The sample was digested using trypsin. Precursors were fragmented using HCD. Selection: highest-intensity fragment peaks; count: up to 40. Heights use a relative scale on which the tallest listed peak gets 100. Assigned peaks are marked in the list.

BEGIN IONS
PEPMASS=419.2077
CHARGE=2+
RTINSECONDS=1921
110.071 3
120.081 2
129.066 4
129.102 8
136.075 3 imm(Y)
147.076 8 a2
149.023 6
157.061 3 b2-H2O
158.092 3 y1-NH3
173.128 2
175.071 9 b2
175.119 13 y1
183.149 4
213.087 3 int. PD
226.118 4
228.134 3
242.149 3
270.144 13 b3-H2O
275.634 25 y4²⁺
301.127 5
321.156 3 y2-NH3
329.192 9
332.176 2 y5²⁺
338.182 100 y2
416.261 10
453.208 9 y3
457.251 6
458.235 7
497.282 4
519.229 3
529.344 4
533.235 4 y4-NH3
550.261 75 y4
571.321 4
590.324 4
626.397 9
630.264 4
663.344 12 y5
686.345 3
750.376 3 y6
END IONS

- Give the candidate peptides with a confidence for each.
    SSLPDYR - 0.99